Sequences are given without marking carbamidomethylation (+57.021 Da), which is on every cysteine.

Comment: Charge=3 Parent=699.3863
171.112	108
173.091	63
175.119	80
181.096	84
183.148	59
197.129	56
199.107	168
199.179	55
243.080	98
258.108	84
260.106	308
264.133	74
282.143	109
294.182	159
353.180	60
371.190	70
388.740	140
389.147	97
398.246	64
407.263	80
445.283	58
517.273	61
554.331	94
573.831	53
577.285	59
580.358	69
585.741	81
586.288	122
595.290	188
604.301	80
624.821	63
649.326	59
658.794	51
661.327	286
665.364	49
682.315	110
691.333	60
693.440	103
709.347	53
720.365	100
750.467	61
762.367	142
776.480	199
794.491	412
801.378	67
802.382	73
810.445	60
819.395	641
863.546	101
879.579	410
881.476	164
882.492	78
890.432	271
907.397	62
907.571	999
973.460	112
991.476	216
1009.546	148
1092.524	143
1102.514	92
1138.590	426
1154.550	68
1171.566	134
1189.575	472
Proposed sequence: LNRPVITIPTTAGTGSEVNR, firm, 99%
Formula: C89H154N28O30 | Share of listed intensity explained: 64% | Cleavages seen: 13 of 19 | Protein's organism: Aquifex aeolicus | Neutral mass: 2095.137 Da | Termini: one end was not made by the enzyme
Fragment matches:
171.112	108 [int(PT-CO)]
173.091	63 [int(TA)]
175.119	80 [y1]
181.096	84 [int(PT-H2O)]
183.148	59 [unassigned]
197.129	56 [int(PV)]
199.107	168 [int(PT)]
199.179	55 [unassigned]
243.080	98 [unassigned]
258.108	84 [unassigned]
260.106	308 [unassigned]
264.133	74 [unassigned]
282.143	109 [unassigned]
294.182	159 [unassigned]
353.180	60 [unassigned]
371.190	70 [int(PTTA)]
388.740	140 [b7-H2O++]
389.147	97 [unassigned]
398.246	64 [unassigned]
407.263	80 [unassigned]
445.283	58 [b8-H2O++]
517.273	61 [y4]
554.331	94 [unassigned]
573.831	53 [unassigned]
577.285	59 [unassigned]
580.358	69 [b5]
585.741	81 [unassigned]
586.288	122 [y5-H2O]
595.290	188 [y12++]
604.301	80 [y5]
624.821	63 [unassigned]
649.326	59 [unassigned]
658.794	51 [unassigned]
661.327	286 [y6]
665.364	49 [unassigned]
682.315	110 [unassigned]
691.333	60 [unassigned]
693.440	103 [b6]
709.347	53 [unassigned]
720.365	100 [unassigned]
750.467	61 [unassigned]
762.367	142 [y7]
776.480	199 [b7-H2O]
794.491	412 [b7]
801.378	67 [y8-H2O]
802.382	73 [y8-NH3]
810.445	60 [unassigned]
819.395	641 [y8]
863.546	101 [unassigned]
879.579	410 [a8]
881.476	164 [unassigned]
882.492	78 [unassigned]
890.432	271 [y9]
907.397	62 [unassigned]
907.571	999 [b8]
973.460	112 [y10-H2O]
991.476	216 [y10]
1009.546	148 [unassigned]
1092.524	143 [y11]
1102.514	92 [unassigned]
1138.590	426 [unassigned]
1154.550	68 [unassigned]
1171.566	134 [y12-H2O]
1189.575	472 [y12]

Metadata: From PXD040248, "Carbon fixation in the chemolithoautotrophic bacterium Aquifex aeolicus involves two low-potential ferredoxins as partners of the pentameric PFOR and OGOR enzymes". The sample is from Aquifex aeolicus. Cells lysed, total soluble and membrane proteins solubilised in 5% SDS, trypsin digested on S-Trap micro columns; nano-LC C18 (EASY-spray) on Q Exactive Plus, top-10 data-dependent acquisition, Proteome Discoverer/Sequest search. Conditions of this sample: strain: VF5; material: cells; medium: SME mineral medium with thiosulfate under H2/CO2; time: late exponential phase; extract: total protein extract (5% SDS), S-Trap digestion. Cleavage enzyme: trypsin. The peptide ions were fragmented by HCD.